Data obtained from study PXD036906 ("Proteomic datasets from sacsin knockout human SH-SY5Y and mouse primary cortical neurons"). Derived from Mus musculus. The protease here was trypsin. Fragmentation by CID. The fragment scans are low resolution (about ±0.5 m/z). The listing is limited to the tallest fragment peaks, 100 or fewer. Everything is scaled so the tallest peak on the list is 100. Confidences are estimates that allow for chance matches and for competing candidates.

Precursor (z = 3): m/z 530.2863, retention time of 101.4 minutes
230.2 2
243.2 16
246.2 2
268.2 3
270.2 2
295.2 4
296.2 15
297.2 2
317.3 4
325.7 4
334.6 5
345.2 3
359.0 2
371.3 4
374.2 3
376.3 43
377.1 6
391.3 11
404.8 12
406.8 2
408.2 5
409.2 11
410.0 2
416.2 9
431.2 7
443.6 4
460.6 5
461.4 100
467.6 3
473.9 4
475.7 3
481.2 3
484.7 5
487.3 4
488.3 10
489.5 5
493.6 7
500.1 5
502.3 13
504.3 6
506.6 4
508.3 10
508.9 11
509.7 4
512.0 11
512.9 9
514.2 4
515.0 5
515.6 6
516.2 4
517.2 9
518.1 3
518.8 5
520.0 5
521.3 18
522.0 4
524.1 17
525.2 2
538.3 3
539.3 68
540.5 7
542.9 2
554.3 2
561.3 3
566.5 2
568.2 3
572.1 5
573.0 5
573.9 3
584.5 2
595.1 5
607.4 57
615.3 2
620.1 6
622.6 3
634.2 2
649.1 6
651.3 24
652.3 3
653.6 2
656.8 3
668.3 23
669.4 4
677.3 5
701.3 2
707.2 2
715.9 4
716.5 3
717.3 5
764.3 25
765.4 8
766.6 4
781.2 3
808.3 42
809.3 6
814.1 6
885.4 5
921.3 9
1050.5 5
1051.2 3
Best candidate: [TMT6plex]-DFQGMLEYK[TMT6plex], 99%
Theoretical neutral mass: 1587.8373 Da
Backbone bonds with an ion: 6 of 8
Source protein: Unconventional myosin-Va (Myo5a, Q99104)
Location: 1470-1478
Observed mass: 1587.837 Da
Ion assignments:
345.2  b1
376.3  y1
377.1  y1 iso1
391.3  y4^2
404.8  b5^2
461.4  b6^2
521.3  y2-H2O
539.3  y2
540.5  y2 iso1
607.4  b8^2
651.3  y3-NH3
652.3  y3-NH3 iso1
668.3  y3
669.4  y3 iso1
677.3  b4
764.3  y4-NH3
765.4  y4-NH3 iso1
808.3  b5
809.3  b5 iso1
921.3  b6
1050.5  b7